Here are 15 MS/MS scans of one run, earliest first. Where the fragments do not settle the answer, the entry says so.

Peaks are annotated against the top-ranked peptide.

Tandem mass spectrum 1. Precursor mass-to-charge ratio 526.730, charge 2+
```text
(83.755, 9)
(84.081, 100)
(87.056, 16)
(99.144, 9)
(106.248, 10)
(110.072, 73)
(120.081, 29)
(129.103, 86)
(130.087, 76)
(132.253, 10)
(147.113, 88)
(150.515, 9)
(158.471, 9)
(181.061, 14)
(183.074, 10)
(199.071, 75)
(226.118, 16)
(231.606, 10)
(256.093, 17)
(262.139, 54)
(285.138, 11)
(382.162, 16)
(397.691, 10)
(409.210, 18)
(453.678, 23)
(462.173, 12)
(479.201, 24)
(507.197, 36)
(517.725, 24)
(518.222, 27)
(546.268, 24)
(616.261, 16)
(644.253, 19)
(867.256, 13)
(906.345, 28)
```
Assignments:
147.113 → y1 +K
262.139 → y2 +D
409.210 → y3 +F
546.268 → y4 +H
199.071 → b2 +TN(-17.03)
256.093 → b3 +G
507.197 → b5 +NH
644.253 → b6 +H
906.345 → b8 +FD
453.678 → b8++
129.103 → y1-H2O
130.087 → y1-NH3
181.061 → b2-H2O
479.201 → a5
616.261 → a6
517.725 → precursor-H2O++
518.222 → precursor-NH3++
285.138 → int. HF
84.081 → imm. K-NH3
87.056 → imm. N
110.072 → imm. H
120.081 → imm. F
Best candidate: TN(-17.03)GNHHFDK
Estimated probability: 0.70
Precursor neutral mass: 1051.445 Da

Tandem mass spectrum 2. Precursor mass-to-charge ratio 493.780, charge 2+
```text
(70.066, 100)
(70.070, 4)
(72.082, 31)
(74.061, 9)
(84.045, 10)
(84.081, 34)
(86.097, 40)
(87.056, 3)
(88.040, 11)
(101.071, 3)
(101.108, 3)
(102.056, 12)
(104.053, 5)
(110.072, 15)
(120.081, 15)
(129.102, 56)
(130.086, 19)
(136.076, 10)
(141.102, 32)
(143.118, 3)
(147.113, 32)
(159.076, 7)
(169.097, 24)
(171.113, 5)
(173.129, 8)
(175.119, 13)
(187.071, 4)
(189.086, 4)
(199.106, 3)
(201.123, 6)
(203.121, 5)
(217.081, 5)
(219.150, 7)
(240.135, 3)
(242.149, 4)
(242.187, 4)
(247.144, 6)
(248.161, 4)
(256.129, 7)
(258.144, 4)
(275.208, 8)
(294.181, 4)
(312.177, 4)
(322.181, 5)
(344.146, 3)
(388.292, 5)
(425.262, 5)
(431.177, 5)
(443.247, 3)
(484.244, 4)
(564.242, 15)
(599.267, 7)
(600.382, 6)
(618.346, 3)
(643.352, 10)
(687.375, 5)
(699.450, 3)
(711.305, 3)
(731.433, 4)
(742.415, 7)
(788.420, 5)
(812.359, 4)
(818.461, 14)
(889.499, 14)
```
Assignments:
147.113 → y1 +K
275.208 → y2 +K
388.292 → y3 +I
618.346 → y5 +DD
731.433 → y6 +L
818.461 → y7 +S
889.499 → y8 +A
169.097 → b2 +PA
256.129 → b3 +S
484.244 → b5 +LD
599.267 → b6 +D
129.102 → y1-H2O
130.086 → y1-NH3
141.102 → a2
159.076 → int. AS
173.129 → int. SL-CO
201.123 → int. SL
242.187 → int. IK
344.146 → int. LDD
431.177 → int. SLDD
70.066 → imm. P
84.081 → imm. K-NH3
86.097 → imm. L/I
88.040 → imm. D
101.108 → imm. K
Best candidate: PASLDDIKK
Estimated probability: 0.99
Modified residues: none; Explained intensity: 63%; Bonds covered: 8 of 8; Precursor neutral mass: 985.545 Da; Stretches of unproven order: none

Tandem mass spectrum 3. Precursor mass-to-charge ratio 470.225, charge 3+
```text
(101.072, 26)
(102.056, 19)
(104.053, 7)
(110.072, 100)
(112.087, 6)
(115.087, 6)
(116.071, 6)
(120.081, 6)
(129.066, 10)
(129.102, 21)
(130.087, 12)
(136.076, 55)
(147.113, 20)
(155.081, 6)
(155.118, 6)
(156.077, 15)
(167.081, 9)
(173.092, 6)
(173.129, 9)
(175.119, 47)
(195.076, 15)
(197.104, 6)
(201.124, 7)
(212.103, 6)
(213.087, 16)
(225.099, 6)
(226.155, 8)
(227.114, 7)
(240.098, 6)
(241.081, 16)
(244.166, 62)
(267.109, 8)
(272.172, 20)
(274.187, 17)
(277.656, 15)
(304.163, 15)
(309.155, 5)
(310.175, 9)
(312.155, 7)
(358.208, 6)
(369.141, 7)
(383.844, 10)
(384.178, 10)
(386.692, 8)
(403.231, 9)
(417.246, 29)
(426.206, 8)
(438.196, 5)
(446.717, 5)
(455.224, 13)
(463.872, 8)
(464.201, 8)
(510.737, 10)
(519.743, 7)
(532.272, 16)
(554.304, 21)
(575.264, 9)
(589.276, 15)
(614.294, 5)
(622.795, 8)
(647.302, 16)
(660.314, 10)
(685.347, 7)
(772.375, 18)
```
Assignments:
175.119 → y1 +R
274.187 → y2 +V
403.231 → y3 +E
532.272 → y4 +E
647.302 → y5 +D
622.795 → y11++
589.276 → b5
660.314 → b6 +A
614.294 → y11-NH3++
102.056 → imm. E
112.087 → imm. R-NH3
136.076 → imm. Y
Best candidate: YGRPDATDEEVR as its M+1 isotope
Estimated probability: 0.99
Modified residues: none; Explained intensity: 24%; Bonds covered: 8 of 11; Precursor neutral mass: 1407.653 Da (M+1 peak); Stretches of unproven order: G2-D5

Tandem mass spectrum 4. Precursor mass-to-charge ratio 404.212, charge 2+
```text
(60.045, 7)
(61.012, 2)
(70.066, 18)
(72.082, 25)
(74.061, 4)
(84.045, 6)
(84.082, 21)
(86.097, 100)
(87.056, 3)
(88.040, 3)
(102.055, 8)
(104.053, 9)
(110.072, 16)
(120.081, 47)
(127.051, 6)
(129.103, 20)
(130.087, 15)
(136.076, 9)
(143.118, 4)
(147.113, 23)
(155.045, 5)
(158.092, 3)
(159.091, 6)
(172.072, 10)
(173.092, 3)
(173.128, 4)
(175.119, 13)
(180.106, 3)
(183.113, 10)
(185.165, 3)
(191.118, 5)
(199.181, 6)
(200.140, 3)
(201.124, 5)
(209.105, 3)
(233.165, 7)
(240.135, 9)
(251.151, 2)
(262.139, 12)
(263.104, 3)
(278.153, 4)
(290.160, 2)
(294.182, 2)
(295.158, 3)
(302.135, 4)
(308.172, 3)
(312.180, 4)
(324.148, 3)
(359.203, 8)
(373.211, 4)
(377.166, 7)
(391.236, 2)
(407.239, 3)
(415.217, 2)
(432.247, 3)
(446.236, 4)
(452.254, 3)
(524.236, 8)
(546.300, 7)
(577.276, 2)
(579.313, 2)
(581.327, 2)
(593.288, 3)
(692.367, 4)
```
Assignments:
147.113 → y1 +K
294.182 → y2 +F
452.254 → y4 +AS
295.158 → y5++ +H
129.103 → y1-H2O
130.087 → y1-NH3
191.118 → a2
60.045 → imm. S
84.082 → imm. K-NH3
110.072 → imm. H
120.081 → imm. F
Best candidate: FAHASFK
Estimated probability: 0.55
Precursor neutral mass: 806.409 Da

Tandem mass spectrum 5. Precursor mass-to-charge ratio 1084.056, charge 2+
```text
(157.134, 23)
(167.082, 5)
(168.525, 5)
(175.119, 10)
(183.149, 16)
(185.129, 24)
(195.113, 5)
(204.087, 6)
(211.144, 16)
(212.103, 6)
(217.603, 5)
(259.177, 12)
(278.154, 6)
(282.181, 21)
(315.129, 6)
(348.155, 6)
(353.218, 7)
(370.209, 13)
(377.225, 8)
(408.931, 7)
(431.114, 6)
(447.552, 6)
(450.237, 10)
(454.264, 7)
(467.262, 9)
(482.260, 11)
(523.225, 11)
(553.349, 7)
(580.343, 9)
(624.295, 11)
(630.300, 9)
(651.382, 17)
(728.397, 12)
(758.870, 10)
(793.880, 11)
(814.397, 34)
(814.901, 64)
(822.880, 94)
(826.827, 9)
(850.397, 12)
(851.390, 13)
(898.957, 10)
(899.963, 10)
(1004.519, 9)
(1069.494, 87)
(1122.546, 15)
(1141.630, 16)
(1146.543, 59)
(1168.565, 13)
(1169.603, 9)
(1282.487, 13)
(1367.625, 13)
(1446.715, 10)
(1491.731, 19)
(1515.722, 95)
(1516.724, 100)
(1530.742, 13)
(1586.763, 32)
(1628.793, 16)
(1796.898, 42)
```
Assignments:
175.119 → y1 +R
1069.494 → y10
1168.565 → y11 +V
1515.722 → y14 +PSY
1586.763 → y15 +A
793.880 → y15++
1796.898 → y17 +PI
898.957 → y17++
185.129 → b2 +AI
370.209 → b4 +GQ
467.262 → b5 +P
580.343 → b6 +I
651.382 → b7 +A
450.237 → b5-NH3
157.134 → a2
282.181 → int. PIA
348.155 → int. PSY
1516.724 → y14 M+1
Best candidate: AIGQPIAPSYVPGTQSTHGER as its M+1 isotope
Estimated probability: 0.90
Modified residues: none; Explained intensity: 46%; Bonds covered: 8 of 20; Precursor neutral mass: 2166.097 Da (M+1 peak); Stretches of unproven order: A1-I2, G3-Q4, P8-Y10, P12-E20

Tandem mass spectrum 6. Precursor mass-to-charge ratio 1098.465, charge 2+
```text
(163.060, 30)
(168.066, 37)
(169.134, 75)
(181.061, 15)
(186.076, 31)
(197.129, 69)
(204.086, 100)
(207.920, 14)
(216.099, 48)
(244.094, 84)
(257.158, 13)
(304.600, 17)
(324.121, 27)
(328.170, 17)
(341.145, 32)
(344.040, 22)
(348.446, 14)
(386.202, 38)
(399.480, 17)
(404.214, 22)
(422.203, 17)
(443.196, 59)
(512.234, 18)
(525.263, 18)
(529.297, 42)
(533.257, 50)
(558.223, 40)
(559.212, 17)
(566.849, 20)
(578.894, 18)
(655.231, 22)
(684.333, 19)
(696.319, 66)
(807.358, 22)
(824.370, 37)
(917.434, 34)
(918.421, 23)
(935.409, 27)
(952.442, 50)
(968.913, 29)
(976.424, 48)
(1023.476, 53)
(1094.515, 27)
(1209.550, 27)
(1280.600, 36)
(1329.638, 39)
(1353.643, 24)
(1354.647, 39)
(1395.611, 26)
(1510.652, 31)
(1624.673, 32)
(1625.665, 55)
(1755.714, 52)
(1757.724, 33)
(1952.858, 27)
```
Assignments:
404.214 → y3 +EQK
533.257 → y4 +E
696.319 → y5 +Y
824.370 → y6 +Q
952.442 → y7 +Q
1023.476 → y8 +A
1094.515 → y9 +A
1624.673 → y14
1755.714 → y15 +M
976.424 → y17++ +PV
244.094 → b2 +NE
341.145 → b3 +P
386.202 → y3-H2O
807.358 → y6-NH3
935.409 → y7-NH3
324.121 → b3-NH3
422.203 → b4-H2O
216.099 → a2
328.170 → int. PVM
443.196 → int. PVMD
558.223 → int. PVMDD
1625.665 → y14 M+1
Best candidate: NEPVMDDDANAAQQYEEQK as its M+1 isotope
Estimated probability: 0.60
Also possible: NEPVMDDDAN(+0.98)AAQQYEEQK (0.30)
The 1 Da shift has two readings: isotope or deamidation.
Precursor neutral mass: 2194.915 Da (M+1 peak)

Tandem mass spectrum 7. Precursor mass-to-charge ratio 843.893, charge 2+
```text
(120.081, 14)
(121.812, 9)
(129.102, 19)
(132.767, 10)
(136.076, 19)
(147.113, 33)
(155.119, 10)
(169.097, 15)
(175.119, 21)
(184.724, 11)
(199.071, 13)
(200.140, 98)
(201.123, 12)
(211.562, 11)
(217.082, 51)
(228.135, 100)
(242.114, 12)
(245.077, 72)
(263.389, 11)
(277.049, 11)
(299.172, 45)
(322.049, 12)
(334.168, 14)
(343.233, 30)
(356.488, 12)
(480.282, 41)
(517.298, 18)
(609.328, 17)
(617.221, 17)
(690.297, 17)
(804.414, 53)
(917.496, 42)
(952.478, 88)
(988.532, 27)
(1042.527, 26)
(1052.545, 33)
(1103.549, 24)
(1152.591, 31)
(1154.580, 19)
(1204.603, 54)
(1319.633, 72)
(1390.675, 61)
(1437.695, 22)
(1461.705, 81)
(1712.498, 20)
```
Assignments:
147.113 → y1 +K
480.282 → y4 +SFV
609.328 → y5 +E
952.478 → y8 +TNQ
1152.591 → y10 +TV
245.077 → b2 +DE
129.102 → y1-H2O
617.221 → b6-H2O
217.082 → a2
120.081 → imm. F
Best candidate: DEMGTTVTNQESFVK as its M+1 isotope
Estimated probability: 0.90
Modified residues: none; Explained intensity: 27%; Bonds covered: 6 of 14; Precursor neutral mass: 1685.771 Da (M+1 peak); Stretches of unproven order: D1-E2, M3-T5, T6-V7, T8-Q10, S12-V14

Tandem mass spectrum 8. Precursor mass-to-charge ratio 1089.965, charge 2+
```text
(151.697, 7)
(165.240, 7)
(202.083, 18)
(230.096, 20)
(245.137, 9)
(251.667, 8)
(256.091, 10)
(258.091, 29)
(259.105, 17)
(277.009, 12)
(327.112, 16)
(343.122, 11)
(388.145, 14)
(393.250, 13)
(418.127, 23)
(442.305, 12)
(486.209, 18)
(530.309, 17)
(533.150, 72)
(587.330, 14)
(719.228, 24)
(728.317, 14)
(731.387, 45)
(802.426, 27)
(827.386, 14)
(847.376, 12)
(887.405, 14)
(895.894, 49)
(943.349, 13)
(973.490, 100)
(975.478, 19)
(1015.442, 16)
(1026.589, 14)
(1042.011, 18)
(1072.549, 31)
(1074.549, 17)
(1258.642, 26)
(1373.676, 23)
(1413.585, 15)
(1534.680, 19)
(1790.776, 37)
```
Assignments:
393.250 → y3 +FVK
530.309 → y4 +H
587.330 → y5 +G
731.387 → y7 +GS
802.426 → y8 +A
973.490 → y10 +GN
1072.549 → y11 +V
1258.642 → y12 +W
1373.676 → y13 +D
847.376 → y15++ +C(+57.02)C(+57.02)
1790.776 → y16 +P
895.894 → y16++
202.083 → b2 +SN
259.105 → b3 +G
388.145 → b4 +E
230.096 → int. PC(+57.02)-CO
258.091 → int. PC(+57.02)
533.150 → int. PC(+57.02)C(+57.02)D
719.228 → int. PC(+57.02)C(+57.02)DW
Best candidate: SNGEPC(+57.02)C(+57.02)DWVGNAGSGHFVK as its M+1 isotope
Estimated probability: 0.99
Modified residues: carbamidomethylation on C6 and carbamidomethylation on C7; Explained intensity: 66%; Bonds covered: 13 of 19; Precursor neutral mass: 2177.915 Da (M+1 peak); Stretches of unproven order: S1-N2, G11-N12, G14-S15, F18-K20

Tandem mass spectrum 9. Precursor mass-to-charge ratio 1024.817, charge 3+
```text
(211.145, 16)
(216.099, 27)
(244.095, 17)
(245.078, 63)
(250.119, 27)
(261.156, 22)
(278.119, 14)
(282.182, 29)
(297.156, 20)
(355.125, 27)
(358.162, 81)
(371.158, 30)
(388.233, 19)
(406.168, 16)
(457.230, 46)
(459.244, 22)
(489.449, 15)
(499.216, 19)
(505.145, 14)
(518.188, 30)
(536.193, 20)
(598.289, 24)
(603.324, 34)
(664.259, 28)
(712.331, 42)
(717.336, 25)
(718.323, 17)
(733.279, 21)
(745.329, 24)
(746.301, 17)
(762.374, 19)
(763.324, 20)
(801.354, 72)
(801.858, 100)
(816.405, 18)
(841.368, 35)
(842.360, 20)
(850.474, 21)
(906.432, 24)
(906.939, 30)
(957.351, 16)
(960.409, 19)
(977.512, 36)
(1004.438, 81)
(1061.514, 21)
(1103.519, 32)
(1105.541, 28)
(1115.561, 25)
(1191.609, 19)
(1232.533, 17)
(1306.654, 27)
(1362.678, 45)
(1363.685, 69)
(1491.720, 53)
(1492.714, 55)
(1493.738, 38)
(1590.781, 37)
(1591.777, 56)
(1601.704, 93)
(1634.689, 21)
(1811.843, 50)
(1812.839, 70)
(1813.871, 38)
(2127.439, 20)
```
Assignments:
261.156 → y2 +NK
712.331 → y6
841.368 → y7 +E
1004.438 → y8 +Y
1103.519 → y9 +V
1601.704 → y14
801.354 → y14++
1811.843 → y16 +PL
906.432 → y16++
536.193 → b4
664.259 → b5 +Q
763.324 → b6 +V
355.125 → b3-H2O
518.188 → b4-H2O
745.329 → b6-H2O
746.301 → b6-NH3
960.409 → b8-H2O
282.182 → int. PAI
297.156 → int. QPA
371.158 → int. PSAD
499.216 → int. PSADQ
801.858 → y14++ M+1
906.939 → y16++ M+1
1812.839 → y16 M+1
Best candidate: EENYQVSQPAIPLPSADQVYESSNYNK as its M+2 isotope
Estimated probability: 0.90
Modified residues: none; Explained intensity: 44%; Bonds covered: 10 of 26; Precursor neutral mass: 3071.429 Da (M+2 peak); Stretches of unproven order: E1-Y4, S7-I11, P12-L13, P14-Q18, S22-Y25, N26-K27

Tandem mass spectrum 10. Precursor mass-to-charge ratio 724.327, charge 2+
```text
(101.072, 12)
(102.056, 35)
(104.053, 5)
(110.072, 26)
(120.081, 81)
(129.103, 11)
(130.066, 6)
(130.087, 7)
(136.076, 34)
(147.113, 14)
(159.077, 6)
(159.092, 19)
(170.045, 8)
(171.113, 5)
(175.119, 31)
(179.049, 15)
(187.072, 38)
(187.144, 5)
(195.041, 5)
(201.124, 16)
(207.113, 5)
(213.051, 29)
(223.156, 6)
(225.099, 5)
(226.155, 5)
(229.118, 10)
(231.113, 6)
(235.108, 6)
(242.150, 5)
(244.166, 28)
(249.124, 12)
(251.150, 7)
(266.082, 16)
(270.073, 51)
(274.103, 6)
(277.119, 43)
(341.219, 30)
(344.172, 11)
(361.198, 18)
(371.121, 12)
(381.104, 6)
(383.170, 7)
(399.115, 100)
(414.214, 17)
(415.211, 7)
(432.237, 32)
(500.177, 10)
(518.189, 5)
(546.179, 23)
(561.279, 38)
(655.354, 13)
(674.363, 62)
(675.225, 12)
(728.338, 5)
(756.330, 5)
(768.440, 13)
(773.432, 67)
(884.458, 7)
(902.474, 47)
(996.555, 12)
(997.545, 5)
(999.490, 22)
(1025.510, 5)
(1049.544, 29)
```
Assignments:
175.119 → y1 +R
361.198 → y2 +W
432.237 → y3 +A
561.279 → y4 +E
674.363 → y5 +I
773.432 → y6 +V
902.474 → y7 +E
1049.544 → y8 +F
213.051 → b2 +DN(-17.03)
270.073 → b3 +G
399.115 → b4 +E
546.179 → b5 +F
675.225 → b6 +E
344.172 → y2-NH3
415.211 → y3-NH3
884.458 → y7-H2O
195.041 → b2-H2O
381.104 → b4-H2O
371.121 → a4
518.189 → a5
159.077 → int. GE-CO
187.072 → int. GE
201.124 → int. EV-CO
229.118 → int. EV
249.124 → int. EF-CO
277.119 → int. EF
102.056 → imm. E
120.081 → imm. F
159.092 → imm. W
Best candidate: DN(-17.03)GEFEVIEAWR
Estimated probability: 0.75
Precursor neutral mass: 1446.639 Da

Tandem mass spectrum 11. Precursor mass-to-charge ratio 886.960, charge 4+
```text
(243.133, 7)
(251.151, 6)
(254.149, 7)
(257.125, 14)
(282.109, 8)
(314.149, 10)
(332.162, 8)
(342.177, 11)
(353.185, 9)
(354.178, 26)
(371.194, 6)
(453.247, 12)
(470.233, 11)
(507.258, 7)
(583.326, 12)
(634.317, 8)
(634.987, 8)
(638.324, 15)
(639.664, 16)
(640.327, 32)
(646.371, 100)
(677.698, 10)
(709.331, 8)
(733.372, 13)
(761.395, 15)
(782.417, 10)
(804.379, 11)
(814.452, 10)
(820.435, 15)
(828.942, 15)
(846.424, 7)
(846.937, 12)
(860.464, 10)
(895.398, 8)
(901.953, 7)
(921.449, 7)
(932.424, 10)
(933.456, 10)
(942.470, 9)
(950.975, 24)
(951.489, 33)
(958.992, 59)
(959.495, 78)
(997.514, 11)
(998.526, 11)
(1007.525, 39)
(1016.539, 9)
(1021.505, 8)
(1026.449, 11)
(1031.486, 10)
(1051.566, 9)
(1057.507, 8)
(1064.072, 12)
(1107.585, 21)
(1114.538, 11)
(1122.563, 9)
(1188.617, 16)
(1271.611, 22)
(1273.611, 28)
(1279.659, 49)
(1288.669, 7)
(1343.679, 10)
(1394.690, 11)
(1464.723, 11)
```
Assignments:
646.371 → y5
761.395 → y6 +D
860.464 → y7 +V
997.514 → y8 +H
1279.659 → y11 +PNA
640.327 → y11++
1464.723 → y13 +AN
782.417 → y14++ +V
846.424 → y15++ +Q
958.992 → y17++ +PQ
639.664 → y17+++
342.177 → b3 +NVQ
470.233 → b4 +Q
583.326 → b5 +L
1031.486 → b9
1273.611 → b11 +IE
901.953 → y16-NH3++
353.185 → int. EIQ-H2O
354.178 → int. PQQ
371.194 → int. EIQ
453.247 → int. PQQV
638.324 → int. PQQVAN
959.495 → y17++ M+1
Best candidate: NVQQLGFEDIEIQIPQQVANPNAHVDPNIFR as its M+1 isotope
Estimated probability: 0.85
Modified residues: none; Explained intensity: 53%; Bonds covered: 14 of 30; Precursor neutral mass: 3543.811 Da (M+1 peak); Stretches of unproven order: N1-Q3, G6-D9, I10-E11, I12-I14, P15-Q16, A19-N20, P21-A23, P27-R31

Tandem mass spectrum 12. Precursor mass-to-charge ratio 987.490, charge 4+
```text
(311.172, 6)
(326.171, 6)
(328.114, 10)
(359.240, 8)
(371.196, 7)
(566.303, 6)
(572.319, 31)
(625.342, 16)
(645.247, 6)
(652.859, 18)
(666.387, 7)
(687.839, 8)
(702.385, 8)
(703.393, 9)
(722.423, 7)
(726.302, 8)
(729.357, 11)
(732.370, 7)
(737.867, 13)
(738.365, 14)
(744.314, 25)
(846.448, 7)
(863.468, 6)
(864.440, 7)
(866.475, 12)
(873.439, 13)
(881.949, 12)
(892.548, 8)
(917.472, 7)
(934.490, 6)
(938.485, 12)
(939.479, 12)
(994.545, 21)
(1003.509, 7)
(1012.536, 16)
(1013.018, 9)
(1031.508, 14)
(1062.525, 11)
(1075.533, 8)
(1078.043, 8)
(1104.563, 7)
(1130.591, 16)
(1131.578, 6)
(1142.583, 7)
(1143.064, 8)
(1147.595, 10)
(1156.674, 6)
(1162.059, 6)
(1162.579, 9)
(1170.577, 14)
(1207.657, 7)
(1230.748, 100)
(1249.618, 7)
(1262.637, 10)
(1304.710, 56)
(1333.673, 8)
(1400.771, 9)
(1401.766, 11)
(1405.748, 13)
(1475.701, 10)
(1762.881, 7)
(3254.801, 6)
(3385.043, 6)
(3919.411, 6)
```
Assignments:
359.240 → y3 +AIR
625.342 → y5 +HE
866.475 → y7 +QI
994.545 → y8 +Q
1207.657 → y10 +NV
1304.710 → y11 +P
652.859 → y11++
1405.748 → y12 +T
703.393 → y12++
1762.881 → y15 +NDQ
881.949 → y15++
938.485 → y16++ +L
1170.577 → y20++
371.196 → b3 +QEL
863.468 → b7
934.490 → b8 +A
1147.595 → b10 +NV
1262.637 → b11 +D
873.439 → y15-NH3++
1003.509 → y17-NH3++
1162.059 → y20-NH3++
1333.673 → y23-NH3++
732.370 → b6-H2O
846.448 → b7-NH3
917.472 → b8-NH3
1031.508 → b9-NH3
1130.591 → b10-NH3
687.839 → b12-NH3++
1475.701 → b13-NH3
737.867 → b13-H2O++
738.365 → b13-NH3++
311.172 → int. PNV
Best candidate: QELIEHIANVDETLGEMFLNDQTPNVQQIHEAIR as its M+2 isotope
Estimated probability: 0.75
Also possible: QELIEHIAN(+0.98)VDETLGEMFLNDQTPNVQQIHEAIR as its M+1 isotope (0.10)
The 1 Da shift has two readings: isotope or deamidation.
Precursor neutral mass: 3945.931 Da (M+2 peak)

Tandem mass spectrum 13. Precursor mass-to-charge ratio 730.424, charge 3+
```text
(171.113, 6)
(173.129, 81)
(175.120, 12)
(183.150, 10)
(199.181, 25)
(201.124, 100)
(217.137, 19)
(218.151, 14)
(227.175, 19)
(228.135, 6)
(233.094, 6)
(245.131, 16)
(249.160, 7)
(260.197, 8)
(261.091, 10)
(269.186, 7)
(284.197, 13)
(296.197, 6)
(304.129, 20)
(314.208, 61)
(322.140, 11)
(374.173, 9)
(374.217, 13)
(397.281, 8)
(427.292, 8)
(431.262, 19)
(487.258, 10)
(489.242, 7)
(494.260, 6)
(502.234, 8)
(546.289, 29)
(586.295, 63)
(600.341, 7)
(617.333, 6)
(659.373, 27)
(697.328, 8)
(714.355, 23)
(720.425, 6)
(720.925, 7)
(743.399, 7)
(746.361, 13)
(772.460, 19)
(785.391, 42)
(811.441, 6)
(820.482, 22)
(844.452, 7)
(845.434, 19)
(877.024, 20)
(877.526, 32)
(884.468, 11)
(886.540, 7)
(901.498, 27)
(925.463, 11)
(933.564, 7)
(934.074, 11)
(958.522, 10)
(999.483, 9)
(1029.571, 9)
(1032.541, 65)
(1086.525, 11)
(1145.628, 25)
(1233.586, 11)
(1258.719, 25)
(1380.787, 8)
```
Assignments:
260.197 → y2 +LK
720.425 → y12++
820.482 → y14++ +SL
877.024 → y15++ +L
933.564 → y16++ +L
322.140 → b3 +ASY
304.129 → b3-H2O
617.333 → b6-H2O
720.925 → y12++ M+1
877.526 → y15++ M+1
934.074 → y16++ M+1
Best candidate: ASYLLSLLRPVVMQELNLK as its M+2 isotope
Estimated probability: 0.75
Precursor neutral mass: 2188.250 Da (M+2 peak)

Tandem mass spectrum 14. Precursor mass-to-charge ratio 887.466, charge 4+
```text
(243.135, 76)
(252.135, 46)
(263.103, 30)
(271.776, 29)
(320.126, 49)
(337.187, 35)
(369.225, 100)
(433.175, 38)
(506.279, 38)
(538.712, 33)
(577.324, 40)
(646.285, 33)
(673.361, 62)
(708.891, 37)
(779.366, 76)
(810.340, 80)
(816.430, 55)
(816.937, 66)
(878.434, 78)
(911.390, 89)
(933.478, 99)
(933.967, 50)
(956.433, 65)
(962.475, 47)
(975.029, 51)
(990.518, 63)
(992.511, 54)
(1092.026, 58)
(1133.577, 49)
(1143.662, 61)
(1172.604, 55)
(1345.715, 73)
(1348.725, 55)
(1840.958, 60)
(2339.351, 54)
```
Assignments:
369.225 → y3 +PPR
506.279 → y4 +H
577.324 → y5 +A
1345.715 → y12
673.361 → y12++
816.430 → y15++ +GQT
933.478 → y17++ +SF
433.175 → b4
956.433 → b10
816.937 → y15++ M+1
Best candidate: MAETPGQVAAIEQQILSFGQTPSQLLTEAHPPR as its M+1 isotope
Estimated probability: 0.85
Modified residues: none; Explained intensity: 32%; Bonds covered: 8 of 32; Precursor neutral mass: 3545.835 Da (M+1 peak); Stretches of unproven order: M1-T4, P5-A10, I11-L16, S17-F18, G19-T21, P22-E28, P31-R33

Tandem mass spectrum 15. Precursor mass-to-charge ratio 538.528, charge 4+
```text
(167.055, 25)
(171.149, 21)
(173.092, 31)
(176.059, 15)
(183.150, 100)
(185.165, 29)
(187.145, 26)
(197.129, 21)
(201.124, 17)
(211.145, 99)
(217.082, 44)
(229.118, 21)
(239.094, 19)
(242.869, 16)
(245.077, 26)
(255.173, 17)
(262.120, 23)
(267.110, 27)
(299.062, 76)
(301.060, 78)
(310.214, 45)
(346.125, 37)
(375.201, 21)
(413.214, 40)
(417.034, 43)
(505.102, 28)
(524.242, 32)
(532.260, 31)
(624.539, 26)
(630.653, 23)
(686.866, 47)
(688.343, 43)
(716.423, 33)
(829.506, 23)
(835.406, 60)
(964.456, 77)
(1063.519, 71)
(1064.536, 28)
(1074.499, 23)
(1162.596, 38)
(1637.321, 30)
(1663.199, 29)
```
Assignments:
413.214 → y3 +HEK
688.343 → y5 +FQ
835.406 → y6 +F
964.456 → y7 +E
1063.519 → y8 +V
532.260 → y8++
1162.596 → y9 +V
686.866 → y11++ +PI
173.092 → b2 +AT
524.242 → y4-NH3
310.214 → int. PIV
346.125 → int. TDE
Best candidate: ATITDEFPIVVEFFQHEK as its M+1 isotope
Estimated probability: 0.90
Modified residues: none; Explained intensity: 35%; Bonds covered: 8 of 17; Precursor neutral mass: 2150.083 Da (M+1 peak); Stretches of unproven order: A1-T2, I3-F7, P8-I9, F14-Q15, H16-K18

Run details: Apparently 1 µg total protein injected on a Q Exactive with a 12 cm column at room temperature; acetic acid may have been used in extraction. The proteins were cleaved with trypsin. Which fragmentation method? HCD.